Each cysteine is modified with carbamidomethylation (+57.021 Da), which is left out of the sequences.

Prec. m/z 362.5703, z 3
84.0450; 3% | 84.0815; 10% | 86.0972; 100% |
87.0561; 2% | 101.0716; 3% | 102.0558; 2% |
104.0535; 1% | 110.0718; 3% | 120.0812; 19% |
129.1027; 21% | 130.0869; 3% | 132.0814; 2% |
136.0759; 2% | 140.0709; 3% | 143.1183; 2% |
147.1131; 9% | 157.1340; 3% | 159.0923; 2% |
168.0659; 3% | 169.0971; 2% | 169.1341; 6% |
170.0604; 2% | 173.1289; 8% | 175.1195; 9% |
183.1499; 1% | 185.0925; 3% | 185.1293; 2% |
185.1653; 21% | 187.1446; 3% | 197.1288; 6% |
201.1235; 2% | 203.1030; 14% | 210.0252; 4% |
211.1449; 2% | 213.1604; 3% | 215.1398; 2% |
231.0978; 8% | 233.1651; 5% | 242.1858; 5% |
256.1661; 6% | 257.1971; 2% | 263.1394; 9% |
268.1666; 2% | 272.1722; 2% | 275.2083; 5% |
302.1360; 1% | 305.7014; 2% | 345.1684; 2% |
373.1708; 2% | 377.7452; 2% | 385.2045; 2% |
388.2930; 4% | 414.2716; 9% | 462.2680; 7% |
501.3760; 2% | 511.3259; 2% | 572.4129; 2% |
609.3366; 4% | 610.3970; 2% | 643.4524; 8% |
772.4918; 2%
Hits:
- VITEAAILKK: secure
Modified residues: none; Calculated mass: 1084.6856 Da; Error: +3.2 ppm; Backbone bonds with an ion: 8 of 9; Protein match: Protein Niban 1 (Niban1, Q3UW53); Measured neutral mass: 1084.689 Da; Order not fixed by the main ion series: V1-I2
Identified fragments:
84.0450; 3% (imm. E-H2O) | 84.0815; 10% (imm. K-NH3) | 86.0972; 100% (imm. L/I) |
87.0561; 2% (unknown) | 101.0716; 3% (unknown) | 102.0558; 2% (imm. E) |
104.0535; 1% (unknown) | 110.0718; 3% (unknown) | 120.0812; 19% (unknown) |
129.1027; 21% (y1-H2O) | 130.0869; 3% (y1-NH3) | 132.0814; 2% (unknown) |
136.0759; 2% (unknown) | 140.0709; 3% (unknown) | 143.1183; 2% (unknown) |
147.1131; 9% (y1) | 157.1340; 3% (internal AI-CO) | 159.0923; 2% (unknown) |
168.0659; 3% (unknown) | 169.0971; 2% (unknown) | 169.1341; 6% (unknown) |
170.0604; 2% (unknown) | 173.1289; 8% (unknown) | 175.1195; 9% (unknown) |
183.1499; 1% (unknown) | 185.0925; 3% (unknown) | 185.1293; 2% (internal AI) |
185.1653; 21% (a2) | 187.1446; 3% (internal IT-CO) | 197.1288; 6% (internal IT-H2O) |
201.1235; 2% (unknown) | 203.1030; 14% (internal TE-CO) | 210.0252; 4% (unknown) |
211.1449; 2% (unknown) | 213.1604; 3% (b2) | 215.1398; 2% (internal IT) |
231.0978; 8% (internal TE) | 233.1651; 5% (unknown) | 242.1858; 5% (internal LK) |
256.1661; 6% (internal AAI) | 257.1971; 2% (y2-H2O) | 263.1394; 9% (unknown) |
268.1666; 2% (unknown) | 272.1722; 2% (unknown) | 275.2083; 5% (y2) |
302.1360; 1% (internal TEA) | 305.7014; 2% (unknown) | 345.1684; 2% (unknown) |
373.1708; 2% (internal TEAA) | 377.7452; 2% (y7-H2O^2+) | 385.2045; 2% (unknown) |
388.2930; 4% (y3) | 414.2716; 9% (unknown) | 462.2680; 7% (unknown) |
501.3760; 2% (y4) | 511.3259; 2% (unknown) | 572.4129; 2% (y5) |
609.3366; 4% (unknown) | 610.3970; 2% (unknown) | 643.4524; 8% (y6) |
772.4918; 2% (y7)

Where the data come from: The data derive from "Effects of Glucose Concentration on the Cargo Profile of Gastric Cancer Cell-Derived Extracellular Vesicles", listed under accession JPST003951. Species: Mus musculus. Recorded for this sample: strain: GAN-KP gastric cancer cells; material: extracellular vesicles from conditioned medium. Proteins were subjected to digestion with trypsin. MS instrument: Q Exactive.